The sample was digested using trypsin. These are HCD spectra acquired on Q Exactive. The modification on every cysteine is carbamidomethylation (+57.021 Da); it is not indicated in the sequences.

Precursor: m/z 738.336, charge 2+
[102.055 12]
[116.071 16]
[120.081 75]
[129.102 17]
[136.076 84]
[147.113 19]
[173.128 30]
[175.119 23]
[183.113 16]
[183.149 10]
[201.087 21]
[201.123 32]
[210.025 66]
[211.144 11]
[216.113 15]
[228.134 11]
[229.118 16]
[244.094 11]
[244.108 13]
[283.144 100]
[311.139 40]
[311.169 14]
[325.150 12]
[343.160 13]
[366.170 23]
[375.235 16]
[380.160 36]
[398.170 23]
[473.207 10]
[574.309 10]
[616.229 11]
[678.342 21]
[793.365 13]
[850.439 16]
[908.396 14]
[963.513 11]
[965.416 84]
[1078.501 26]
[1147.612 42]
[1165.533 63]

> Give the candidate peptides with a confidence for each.
FYSLGDDTSDSLR
Confidence: 99%

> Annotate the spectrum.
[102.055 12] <?>
[116.071 16] <?>
[120.081 75] <Imm-F>
[129.102 17] <?>
[136.076 84] <Imm-Y>
[147.113 19] <?>
[173.128 30] <int(SL-CO)>
[175.119 23] <y1>
[183.113 16] <int(SL-H2O)>
[183.149 10] <?>
[201.087 21] <?>
[201.123 32] <int(SL)>
[210.025 66] <?>
[211.144 11] <?>
[216.113 15] <?>
[228.134 11] <?>
[229.118 16] <?>
[244.094 11] <?>
[244.108 13] <?>
[283.144 100] <a2>
[311.139 40] <b2>
[311.169 14] <?>
[325.150 12] <?>
[343.160 13] <?>
[366.170 23] <?>
[375.235 16] <y3>
[380.160 36] <b3-H2O>
[398.170 23] <b3>
[473.207 10] <?>
[574.309 10] <?>
[616.229 11] <?>
[678.342 21] <y6>
[793.365 13] <y7>
[850.439 16] <?>
[908.396 14] <y8>
[963.513 11] <?>
[965.416 84] <y9>
[1078.501 26] <y10>
[1147.612 42] <?>
[1165.533 63] <y11>

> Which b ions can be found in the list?
b2 and b3.

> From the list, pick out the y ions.
y1, y3, y6, y7, y8, y9, y10 and y11.

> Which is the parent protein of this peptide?
Nucleoredoxin (PLOB_00047464, A0ABN8PVN1), residues 344 to 356.

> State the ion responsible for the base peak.
That's a2 at m/z 283.144, in other words the first 2 residues (FY), charge 1+, minus CO.